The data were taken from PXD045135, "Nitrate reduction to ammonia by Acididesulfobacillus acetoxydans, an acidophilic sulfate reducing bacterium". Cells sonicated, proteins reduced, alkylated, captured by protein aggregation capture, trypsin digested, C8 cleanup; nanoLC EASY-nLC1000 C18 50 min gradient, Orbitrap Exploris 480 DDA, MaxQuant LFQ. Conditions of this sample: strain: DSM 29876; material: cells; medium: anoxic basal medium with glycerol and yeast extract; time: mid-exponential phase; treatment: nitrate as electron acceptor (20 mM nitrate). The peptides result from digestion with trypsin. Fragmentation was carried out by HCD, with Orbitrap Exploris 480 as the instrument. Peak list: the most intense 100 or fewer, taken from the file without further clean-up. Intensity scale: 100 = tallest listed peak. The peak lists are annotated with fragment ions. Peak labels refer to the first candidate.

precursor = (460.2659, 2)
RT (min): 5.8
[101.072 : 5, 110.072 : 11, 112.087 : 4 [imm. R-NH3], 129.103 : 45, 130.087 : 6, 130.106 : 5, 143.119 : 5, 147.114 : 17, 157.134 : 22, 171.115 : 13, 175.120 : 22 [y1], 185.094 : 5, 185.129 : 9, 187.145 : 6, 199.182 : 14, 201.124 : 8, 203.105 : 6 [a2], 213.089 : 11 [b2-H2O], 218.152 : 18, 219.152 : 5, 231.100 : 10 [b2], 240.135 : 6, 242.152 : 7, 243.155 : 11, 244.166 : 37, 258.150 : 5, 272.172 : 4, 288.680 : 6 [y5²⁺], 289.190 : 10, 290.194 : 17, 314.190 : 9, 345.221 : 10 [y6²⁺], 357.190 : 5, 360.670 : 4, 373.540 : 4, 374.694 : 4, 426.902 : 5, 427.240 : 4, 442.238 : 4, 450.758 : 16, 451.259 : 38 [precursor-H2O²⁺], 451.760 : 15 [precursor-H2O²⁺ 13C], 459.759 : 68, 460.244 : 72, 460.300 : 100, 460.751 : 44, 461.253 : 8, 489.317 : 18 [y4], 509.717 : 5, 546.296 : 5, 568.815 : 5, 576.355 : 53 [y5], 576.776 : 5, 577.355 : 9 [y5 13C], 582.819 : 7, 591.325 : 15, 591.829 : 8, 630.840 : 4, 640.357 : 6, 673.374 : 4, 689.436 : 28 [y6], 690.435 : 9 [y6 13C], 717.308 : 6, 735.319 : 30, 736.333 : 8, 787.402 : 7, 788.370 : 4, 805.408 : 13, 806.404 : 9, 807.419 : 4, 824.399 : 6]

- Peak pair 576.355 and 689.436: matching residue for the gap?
  The peaks are 113.081 apart, matching leucine or isoleucine (L/I) with residue mass 113.084.

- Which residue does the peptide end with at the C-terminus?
  Arginine, R.

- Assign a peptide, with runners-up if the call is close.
  ETLSSVKR
Estimated probability: 90%

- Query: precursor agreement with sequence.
  Computed m/z 460.2640, giving +4.1 ppm error.